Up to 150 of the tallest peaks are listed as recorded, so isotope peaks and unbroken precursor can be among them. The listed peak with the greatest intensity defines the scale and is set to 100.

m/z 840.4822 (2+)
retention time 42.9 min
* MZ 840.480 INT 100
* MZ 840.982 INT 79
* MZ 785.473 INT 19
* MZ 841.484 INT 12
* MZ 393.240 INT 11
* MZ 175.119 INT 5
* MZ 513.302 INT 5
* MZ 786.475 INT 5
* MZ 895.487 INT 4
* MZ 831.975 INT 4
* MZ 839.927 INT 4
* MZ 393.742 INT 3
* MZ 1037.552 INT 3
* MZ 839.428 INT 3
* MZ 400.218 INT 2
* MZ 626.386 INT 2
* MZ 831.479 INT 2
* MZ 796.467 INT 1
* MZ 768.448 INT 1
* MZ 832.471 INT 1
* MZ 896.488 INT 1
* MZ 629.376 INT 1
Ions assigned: 175.119 is y1, 785.473 is y6, 400.218 is b5, 513.302 is b6, 626.386 is b7, 895.487 is b10, 768.448 is y6-NH3, 1037.552 is y9-NH3, 831.479 is precursor-H2O++, 840.480 is precursor++, 786.475 is y6 isotope, 840.982 is precursor++ isotope, 841.484 is precursor++ 2nd isotope, 896.488 is b10 isotope
Best candidate: IASGALLGPDQRVNLR
P(correct): 0.90
Competing matches: none
Mods: none; Formula: C72H126N24O22; Monoisotopic mass: 1678.9479 Da; Mass error: +1.2 ppm; Backbone bonds with an ion: 5 of 15; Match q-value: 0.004; Precursor neutral mass: 1678.950 Da; Order not shown by the fragments: I1-A5, G8-D10, Q11-L15

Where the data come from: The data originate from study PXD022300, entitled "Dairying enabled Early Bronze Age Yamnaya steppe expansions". Conditions of this sample: organism: Homo sapiens; material: dental calculus (ancient). The proteins were cleaved with trypsin. The data come from Q Exactive HF.